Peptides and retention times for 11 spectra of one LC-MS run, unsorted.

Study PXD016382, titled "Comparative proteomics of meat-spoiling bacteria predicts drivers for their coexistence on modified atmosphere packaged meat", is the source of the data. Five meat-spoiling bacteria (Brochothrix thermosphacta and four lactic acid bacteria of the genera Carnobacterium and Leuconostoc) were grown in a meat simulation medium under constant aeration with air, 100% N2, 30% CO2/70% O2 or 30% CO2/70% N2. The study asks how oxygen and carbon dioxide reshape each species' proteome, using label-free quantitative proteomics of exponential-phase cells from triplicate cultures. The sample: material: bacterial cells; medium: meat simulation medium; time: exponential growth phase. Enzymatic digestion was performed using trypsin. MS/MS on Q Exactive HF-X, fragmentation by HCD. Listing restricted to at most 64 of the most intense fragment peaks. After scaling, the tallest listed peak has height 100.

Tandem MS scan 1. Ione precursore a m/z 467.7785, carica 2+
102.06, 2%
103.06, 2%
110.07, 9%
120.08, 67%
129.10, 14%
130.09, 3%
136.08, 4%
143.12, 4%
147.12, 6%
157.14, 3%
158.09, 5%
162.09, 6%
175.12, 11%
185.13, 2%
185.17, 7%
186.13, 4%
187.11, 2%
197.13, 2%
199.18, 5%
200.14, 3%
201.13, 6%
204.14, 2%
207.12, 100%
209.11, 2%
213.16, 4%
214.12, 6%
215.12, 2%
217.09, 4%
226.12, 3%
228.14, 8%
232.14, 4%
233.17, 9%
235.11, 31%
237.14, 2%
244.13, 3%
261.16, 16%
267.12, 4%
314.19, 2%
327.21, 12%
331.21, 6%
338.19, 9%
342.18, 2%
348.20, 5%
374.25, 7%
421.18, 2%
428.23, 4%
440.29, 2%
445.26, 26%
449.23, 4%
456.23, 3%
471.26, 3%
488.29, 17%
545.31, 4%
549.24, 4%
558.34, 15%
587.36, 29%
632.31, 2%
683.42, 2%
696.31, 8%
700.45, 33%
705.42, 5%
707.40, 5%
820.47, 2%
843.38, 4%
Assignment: SFIVNLNK, very strong
Annotation:
147.12 → y1
261.16 → y2
374.25 → y3
488.29 → y4
587.36 → y5
700.45 → y6
235.11 → b2
348.20 → b3
129.10 → y1-H2O
130.09 → y1-NH3
244.13 → y2-NH3
471.26 → y4-NH3
683.42 → y6-NH3
207.12 → a2
185.17 → internal IV-CO
186.13 → internal VN-CO
200.14 → internal NL-CO
213.16 → internal IV
214.12 → internal VN
228.14 → internal NL
327.21 → internal IVN
342.18 → internal NLN
440.29 → internal IVNL
120.08 → immonium F
Looks chimeric with: M[+15.9949]KDSAFFINVGR [z=3] - y1 175.12, y2 232.14, y3 331.21, y4 445.26, b5 549.24, y5 558.34, b6 696.31, b7 843.38
RT (min): 46.2

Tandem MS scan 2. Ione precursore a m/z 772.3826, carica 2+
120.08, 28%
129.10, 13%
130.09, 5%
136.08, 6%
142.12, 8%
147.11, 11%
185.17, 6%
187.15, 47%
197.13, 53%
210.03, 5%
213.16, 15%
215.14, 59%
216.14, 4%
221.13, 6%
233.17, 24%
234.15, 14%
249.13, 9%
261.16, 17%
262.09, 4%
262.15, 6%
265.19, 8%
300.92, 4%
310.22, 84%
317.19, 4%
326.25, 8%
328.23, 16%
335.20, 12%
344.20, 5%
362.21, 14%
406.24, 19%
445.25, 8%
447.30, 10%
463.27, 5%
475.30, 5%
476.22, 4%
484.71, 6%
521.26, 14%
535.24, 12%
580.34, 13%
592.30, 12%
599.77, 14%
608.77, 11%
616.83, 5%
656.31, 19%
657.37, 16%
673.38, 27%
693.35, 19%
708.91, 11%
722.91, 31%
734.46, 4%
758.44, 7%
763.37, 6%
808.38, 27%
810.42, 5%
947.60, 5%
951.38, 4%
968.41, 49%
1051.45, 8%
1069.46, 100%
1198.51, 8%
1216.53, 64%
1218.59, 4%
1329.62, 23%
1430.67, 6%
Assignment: ITLFTC[+57.0215]DTADATSK, very strong
Annotation:
147.11 → y1
234.15 → y2
335.20 → y3
406.24 → y4
521.26 → y5
592.30 → y6
693.35 → y7
808.38 → y8
968.41 → y9
484.71 → y9 2+
1069.46 → y10
535.24 → y10 2+
1216.53 → y11
608.77 → y11 2+
1329.62 → y12
1430.67 → y13
215.14 → b2
328.23 → b3
475.30 → b4
129.10 → y1-H2O
130.09 → y1-NH3
317.19 → y3-H2O
951.38 → y9-NH3
1051.45 → y10-H2O
1198.51 → y11-H2O
599.77 → y11-H2O 2+
656.31 → y12-H2O 2+
197.13 → b2-H2O
310.22 → b3-H2O
187.15 → a2
447.30 → a4
763.37 → p-H2O 2+
221.13 → internal FT-CO
233.17 → internal LF-CO
249.13 → internal FT
261.16 → internal LF
262.09 → internal TC[+57.0215]
344.20 → internal TLF-H2O
362.21 → internal TLF
463.27 → internal TLFT
120.08 → immonium F
RT (min): 46.6

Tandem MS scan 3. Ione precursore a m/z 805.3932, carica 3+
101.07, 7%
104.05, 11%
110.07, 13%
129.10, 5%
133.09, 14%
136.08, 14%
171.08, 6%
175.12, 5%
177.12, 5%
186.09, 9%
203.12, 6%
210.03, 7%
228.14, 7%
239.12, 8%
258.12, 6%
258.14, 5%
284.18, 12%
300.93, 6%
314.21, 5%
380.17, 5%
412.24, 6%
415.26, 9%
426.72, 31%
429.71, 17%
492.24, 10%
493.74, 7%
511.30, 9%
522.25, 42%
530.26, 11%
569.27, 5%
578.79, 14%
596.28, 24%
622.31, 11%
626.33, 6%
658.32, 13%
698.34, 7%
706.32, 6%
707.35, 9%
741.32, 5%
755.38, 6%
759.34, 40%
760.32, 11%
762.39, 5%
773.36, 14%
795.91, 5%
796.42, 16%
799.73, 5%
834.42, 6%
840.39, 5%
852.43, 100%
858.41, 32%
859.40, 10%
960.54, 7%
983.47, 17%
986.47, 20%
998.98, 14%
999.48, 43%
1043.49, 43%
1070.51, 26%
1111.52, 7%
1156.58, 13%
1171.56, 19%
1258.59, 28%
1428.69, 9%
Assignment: HTEEVYVQGLSTSMPEDVQHK, very strong
Annotation:
284.18 → y2
412.24 → y3
511.30 → y4
626.33 → y5
755.38 → y6
852.43 → y7
426.72 → y7 2+
983.47 → y8
492.24 → y8 2+
1070.51 → y9
1171.56 → y10
1258.59 → y11
1428.69 → y13
239.12 → b2
596.28 → b5
759.34 → b6
380.17 → b6 2+
858.41 → b7
429.71 → b7 2+
986.47 → b8
493.74 → b8 2+
1043.49 → b9
522.25 → b9 2+
1156.58 → b10
578.79 → b10 2+
622.31 → b11 2+
129.10 → y1-H2O
834.42 → y7-H2O
741.32 → b6-H2O
840.39 → b7-H2O
707.35 → b13-H2O 2+
773.36 → b14-NH3 2+
186.09 → internal QG
228.14 → internal VQ
706.32 → internal PEDVQH
101.07 → immonium Q
104.05 → immonium M
110.07 → immonium H
136.08 → immonium Y
RT (min): 42.7

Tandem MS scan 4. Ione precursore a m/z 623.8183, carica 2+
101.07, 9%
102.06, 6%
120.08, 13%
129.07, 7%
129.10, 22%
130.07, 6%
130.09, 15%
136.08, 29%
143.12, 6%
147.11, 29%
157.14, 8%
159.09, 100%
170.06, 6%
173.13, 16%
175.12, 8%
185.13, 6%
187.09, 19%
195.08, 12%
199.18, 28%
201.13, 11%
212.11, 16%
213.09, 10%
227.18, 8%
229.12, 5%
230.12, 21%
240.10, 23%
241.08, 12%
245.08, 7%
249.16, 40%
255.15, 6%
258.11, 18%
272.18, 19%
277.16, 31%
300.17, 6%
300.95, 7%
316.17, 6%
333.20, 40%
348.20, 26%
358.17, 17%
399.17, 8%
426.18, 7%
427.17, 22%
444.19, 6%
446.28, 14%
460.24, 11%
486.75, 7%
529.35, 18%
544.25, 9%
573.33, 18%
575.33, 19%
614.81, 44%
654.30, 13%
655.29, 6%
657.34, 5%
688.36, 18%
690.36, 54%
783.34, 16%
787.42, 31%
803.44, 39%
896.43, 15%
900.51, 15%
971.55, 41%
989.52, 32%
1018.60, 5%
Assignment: QEWIDELWK, very strong
Annotation:
147.11 → y1
333.20 → y2
446.28 → y3
575.33 → y4
690.36 → y5
803.44 → y6
989.52 → y7
258.11 → b2
444.19 → b3
129.10 → y1-H2O
130.09 → y1-NH3
316.17 → y2-NH3
486.75 → y7-NH3 2+
240.10 → b2-H2O
241.08 → b2-NH3
426.18 → b3-H2O
427.17 → b3-NH3
654.30 → b5-H2O
783.34 → b6-H2O
896.43 → b7-H2O
101.07 → a1
230.12 → a2
614.81 → p-H2O 2+
201.13 → internal ID-CO
229.12 → internal ID
245.08 → internal DE
272.18 → internal WI-CO
300.17 → internal WI
358.17 → internal IDE
544.25 → internal EWID
102.06 → immonium E
159.09 → immonium W
Looks chimeric with: YLAIVDLGMPR [z=2] - y1 175.12, b2 277.16, b3 348.20, y4 460.24, y5 573.33, y6 688.36, y7 787.42, y8 900.51, y9 971.55
RT (min): 58.0

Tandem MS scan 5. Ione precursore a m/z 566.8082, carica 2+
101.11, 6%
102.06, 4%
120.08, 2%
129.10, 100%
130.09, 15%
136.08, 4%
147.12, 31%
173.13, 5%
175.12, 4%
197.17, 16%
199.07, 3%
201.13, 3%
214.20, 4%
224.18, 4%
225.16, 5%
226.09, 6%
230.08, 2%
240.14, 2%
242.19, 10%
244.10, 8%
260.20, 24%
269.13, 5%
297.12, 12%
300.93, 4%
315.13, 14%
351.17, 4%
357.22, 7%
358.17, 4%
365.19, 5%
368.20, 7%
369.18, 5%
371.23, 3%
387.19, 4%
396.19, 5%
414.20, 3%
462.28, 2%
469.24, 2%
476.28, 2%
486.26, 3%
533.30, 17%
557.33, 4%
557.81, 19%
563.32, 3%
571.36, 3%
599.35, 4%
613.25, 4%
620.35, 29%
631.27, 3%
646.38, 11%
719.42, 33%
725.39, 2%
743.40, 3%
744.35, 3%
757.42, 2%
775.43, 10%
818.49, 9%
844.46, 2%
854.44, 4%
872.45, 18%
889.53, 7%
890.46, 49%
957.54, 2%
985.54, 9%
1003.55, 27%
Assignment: ENAVVGTSSLR, very strong
Annotation:
175.12 → y1
462.28 → y4
563.32 → y5
620.35 → y6
719.42 → y7
818.49 → y8
889.53 → y9
244.10 → b2
315.13 → b3
414.20 → b4
226.09 → b2-H2O
297.12 → b3-H2O
396.19 → b4-H2O
102.06 → a1
Looks chimeric with: KIDEIGSEIK [z=2] - y1 147.12, b2 242.19, y2 260.20, b3 357.22, y4 476.28, b4 486.26, y5 533.30, b5 599.35, y6 646.38, b7 743.40, y7 775.43, b8 872.45, y8 890.46, b9 985.54, y9 1003.55
RT (min): 34.8

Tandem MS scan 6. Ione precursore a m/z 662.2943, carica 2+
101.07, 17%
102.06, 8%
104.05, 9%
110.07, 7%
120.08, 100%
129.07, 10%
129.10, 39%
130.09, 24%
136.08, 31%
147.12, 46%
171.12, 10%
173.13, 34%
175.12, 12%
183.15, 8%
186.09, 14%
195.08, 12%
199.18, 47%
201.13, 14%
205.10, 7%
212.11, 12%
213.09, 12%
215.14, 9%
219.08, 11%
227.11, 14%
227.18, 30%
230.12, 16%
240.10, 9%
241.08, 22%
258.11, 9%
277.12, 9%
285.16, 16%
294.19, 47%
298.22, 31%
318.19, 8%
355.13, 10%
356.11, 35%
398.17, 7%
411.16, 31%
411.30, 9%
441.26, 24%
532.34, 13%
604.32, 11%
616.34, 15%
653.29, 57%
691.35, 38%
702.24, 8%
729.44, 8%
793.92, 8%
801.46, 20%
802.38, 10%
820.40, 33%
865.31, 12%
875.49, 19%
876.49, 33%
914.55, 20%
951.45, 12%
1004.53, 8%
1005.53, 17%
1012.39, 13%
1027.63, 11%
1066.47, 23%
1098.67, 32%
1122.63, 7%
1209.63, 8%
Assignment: QEDMESYFFK, very strong
Annotation:
147.12 → y1
294.19 → y2
441.26 → y3
604.32 → y4
691.35 → y5
820.40 → y6
951.45 → y7
1066.47 → y8
258.11 → b2
129.10 → y1-H2O
130.09 → y1-NH3
802.38 → y6-H2O
240.10 → b2-H2O
241.08 → b2-NH3
355.13 → b3-H2O
356.11 → b3-NH3
702.24 → b6-H2O
865.31 → b7-H2O
1012.39 → b8-H2O
101.07 → a1
230.12 → a2
653.29 → p-H2O 2+
398.17 → internal SYF
102.06 → immonium E
104.05 → immonium M
120.08 → immonium F
136.08 → immonium Y
Looks chimeric with: IIALIEQQGIVK [z=2] - b2 227.18, b3 298.22, b4 411.30, y7 801.46, y8 914.55, y9 1027.63, y10 1098.67
RT (min): 52.8

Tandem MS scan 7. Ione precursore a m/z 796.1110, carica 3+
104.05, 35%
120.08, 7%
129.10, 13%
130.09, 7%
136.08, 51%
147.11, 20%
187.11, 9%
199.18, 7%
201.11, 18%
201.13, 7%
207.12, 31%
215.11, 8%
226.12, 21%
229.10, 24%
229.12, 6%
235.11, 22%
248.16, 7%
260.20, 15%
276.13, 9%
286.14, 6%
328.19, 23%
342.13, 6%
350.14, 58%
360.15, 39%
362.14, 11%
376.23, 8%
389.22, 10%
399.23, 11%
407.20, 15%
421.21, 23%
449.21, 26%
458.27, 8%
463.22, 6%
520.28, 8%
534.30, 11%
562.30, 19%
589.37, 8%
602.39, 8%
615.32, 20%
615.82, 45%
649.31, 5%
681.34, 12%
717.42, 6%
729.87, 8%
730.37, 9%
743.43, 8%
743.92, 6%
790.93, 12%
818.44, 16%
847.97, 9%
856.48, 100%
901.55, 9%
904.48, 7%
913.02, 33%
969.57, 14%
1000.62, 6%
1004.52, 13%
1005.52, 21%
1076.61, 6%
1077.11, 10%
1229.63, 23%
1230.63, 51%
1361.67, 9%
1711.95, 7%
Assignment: YADVIIPEGGENKVAIDLLQTK, very strong
Annotation:
147.11 → y1
248.16 → y2
376.23 → y3
602.39 → y5
717.42 → y6
901.55 → y8
1000.62 → y9
743.43 → y14 2+
1711.95 → y16
856.48 → y16 2+
913.02 → y17 2+
969.57 → y18 2+
1076.61 → y20 2+
235.11 → b2
350.14 → b3
449.21 → b4
562.30 → b5
129.10 → y1-H2O
130.09 → y1-NH3
847.97 → y16-NH3 2+
207.12 → a2
421.21 → a4
534.30 → a5
187.11 → internal DV-CO
201.13 → internal ID-CO
215.11 → internal DV
229.12 → internal ID
286.14 → internal ADV
328.19 → internal DVI
399.23 → internal ADVI
136.08 → immonium Y
1077.11 → y20 2+ isotope
Looks chimeric with: MPMPQWGGDLSELK [z=2] - b2 229.10, y2 260.20, b3 360.15, y8 818.44, y9 1004.52, y11 1229.63
RT (min): 55.8

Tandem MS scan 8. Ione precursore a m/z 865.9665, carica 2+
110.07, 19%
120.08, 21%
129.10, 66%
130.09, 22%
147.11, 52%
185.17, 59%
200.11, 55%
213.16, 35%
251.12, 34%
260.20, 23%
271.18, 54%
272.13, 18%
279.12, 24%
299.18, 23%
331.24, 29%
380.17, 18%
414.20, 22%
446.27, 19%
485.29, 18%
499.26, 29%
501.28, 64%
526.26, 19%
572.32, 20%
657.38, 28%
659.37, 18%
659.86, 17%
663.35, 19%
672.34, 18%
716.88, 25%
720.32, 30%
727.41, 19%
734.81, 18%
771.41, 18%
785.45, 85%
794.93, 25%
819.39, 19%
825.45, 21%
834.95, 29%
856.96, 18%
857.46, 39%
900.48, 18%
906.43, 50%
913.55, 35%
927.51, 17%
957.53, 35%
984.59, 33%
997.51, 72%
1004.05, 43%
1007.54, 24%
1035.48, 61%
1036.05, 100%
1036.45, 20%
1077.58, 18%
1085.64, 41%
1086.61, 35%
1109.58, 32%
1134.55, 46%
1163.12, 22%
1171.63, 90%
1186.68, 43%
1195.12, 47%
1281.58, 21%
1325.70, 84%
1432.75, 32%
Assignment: AAGVDMTTAKPIEDALK, very strong
Annotation:
147.11 → y1
260.20 → y2
331.24 → y3
446.27 → y4
785.45 → y7
913.55 → y8
984.59 → y9
1085.64 → y10
1186.68 → y11
659.37 → y12 2+
1432.75 → y13
716.88 → y13 2+
794.93 → y15 2+
200.11 → b3
299.18 → b4
414.20 → b5
129.10 → y1-H2O
130.09 → y1-NH3
271.18 → a4
856.96 → p-H2O 2+
272.13 → internal GVD
526.26 → internal PIEDA
RT (min): 46.0

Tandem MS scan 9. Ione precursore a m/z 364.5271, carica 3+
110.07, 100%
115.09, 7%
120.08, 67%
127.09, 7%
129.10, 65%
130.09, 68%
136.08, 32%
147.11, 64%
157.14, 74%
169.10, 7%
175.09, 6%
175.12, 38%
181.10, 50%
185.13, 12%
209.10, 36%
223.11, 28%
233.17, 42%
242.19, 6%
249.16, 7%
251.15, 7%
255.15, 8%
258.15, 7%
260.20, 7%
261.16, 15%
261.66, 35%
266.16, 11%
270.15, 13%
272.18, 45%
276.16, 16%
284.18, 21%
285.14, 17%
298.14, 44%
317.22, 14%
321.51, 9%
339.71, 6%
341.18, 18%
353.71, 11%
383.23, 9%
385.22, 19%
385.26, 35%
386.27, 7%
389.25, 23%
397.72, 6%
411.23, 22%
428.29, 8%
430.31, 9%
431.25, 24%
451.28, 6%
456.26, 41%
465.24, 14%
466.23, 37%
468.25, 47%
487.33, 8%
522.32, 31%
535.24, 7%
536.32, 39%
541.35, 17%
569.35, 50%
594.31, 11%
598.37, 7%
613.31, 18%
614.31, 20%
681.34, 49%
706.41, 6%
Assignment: EPAISYFHK, very strong
Annotation:
147.11 → y1
284.18 → y2
431.25 → y3
594.31 → y4
681.34 → y5
341.18 → y5 2+
397.72 → y6 2+
321.51 → y8 3+
298.14 → b3
411.23 → b4
129.10 → y1-H2O
130.09 → y1-NH3
266.16 → y2-H2O
209.10 → b2-H2O
270.15 → a3
383.23 → a4
535.24 → internal SYFH
110.07 → immonium H
120.08 → immonium F
136.08 → immonium Y
RT (min): 38.1

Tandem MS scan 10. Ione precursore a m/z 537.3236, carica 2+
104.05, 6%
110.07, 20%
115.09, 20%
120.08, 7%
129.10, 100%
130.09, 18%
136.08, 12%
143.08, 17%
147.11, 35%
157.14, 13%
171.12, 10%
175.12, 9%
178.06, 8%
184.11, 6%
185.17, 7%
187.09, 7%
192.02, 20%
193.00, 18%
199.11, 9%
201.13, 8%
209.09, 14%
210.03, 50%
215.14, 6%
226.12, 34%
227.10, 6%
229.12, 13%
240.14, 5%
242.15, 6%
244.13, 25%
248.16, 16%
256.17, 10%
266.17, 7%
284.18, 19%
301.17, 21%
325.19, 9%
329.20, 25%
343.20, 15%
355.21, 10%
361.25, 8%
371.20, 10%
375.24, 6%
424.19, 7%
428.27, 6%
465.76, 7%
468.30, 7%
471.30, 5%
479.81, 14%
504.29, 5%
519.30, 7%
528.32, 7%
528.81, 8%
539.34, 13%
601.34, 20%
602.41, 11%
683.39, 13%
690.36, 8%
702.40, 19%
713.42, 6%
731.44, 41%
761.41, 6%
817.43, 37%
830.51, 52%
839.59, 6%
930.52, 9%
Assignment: DKVELQLTK, very strong
Annotation:
147.11 → y1
248.16 → y2
361.25 → y3
731.44 → y6
830.51 → y7
479.81 → y8 2+
244.13 → b2
343.20 → b3
129.10 → y1-H2O
130.09 → y1-NH3
471.30 → y4-H2O
713.42 → y6-H2O
226.12 → b2-H2O
227.10 → b2-NH3
325.19 → b3-H2O
528.32 → p-H2O 2+
528.81 → p-NH3 2+
371.20 → internal ELQ
RT (min): 36.7

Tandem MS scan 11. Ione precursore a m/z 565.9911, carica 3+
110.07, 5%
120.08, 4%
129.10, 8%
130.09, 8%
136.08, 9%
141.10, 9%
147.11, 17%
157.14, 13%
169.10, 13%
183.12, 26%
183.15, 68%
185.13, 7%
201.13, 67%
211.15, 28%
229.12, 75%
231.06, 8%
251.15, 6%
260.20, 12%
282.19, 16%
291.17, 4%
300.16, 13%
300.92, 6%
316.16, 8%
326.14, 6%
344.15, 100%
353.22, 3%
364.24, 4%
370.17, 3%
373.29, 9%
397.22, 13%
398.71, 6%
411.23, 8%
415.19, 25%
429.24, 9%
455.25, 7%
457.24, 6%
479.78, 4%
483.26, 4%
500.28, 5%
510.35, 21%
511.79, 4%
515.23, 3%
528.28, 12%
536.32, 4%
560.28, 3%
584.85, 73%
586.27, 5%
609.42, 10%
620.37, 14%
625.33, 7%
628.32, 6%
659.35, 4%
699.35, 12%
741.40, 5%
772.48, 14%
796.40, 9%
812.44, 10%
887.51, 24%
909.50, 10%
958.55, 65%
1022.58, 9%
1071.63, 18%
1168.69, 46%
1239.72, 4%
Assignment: LDDLAPIADYVHLIK, very strong
Annotation:
147.11 → y1
260.20 → y2
373.29 → y3
510.35 → y4
609.42 → y5
772.48 → y6
887.51 → y7
958.55 → y8
479.78 → y8 2+
1071.63 → y9
536.32 → y9 2+
1168.69 → y10
584.85 → y10 2+
1239.72 → y11
620.37 → y11 2+
229.12 → b2
344.15 → b3
457.24 → b4
528.28 → b5
625.33 → b6
129.10 → y1-H2O
130.09 → y1-NH3
326.14 → b3-H2O
201.13 → a2
316.16 → a3
429.24 → a4
500.28 → a5
141.10 → internal AP-CO
157.14 → internal LA-CO
169.10 → internal AP
183.15 → internal PI-CO
185.13 → internal LA
211.15 → internal PI
231.06 → internal DD
251.15 → internal HL
282.19 → internal LAP
300.16 → internal DLA
353.22 → internal APIA
364.24 → internal HLI
415.19 → internal DDLA
515.23 → internal DYVH
560.28 → internal PIADY
659.35 → internal PIADYV
110.07 → immonium H
136.08 → immonium Y
RT (min): 59.8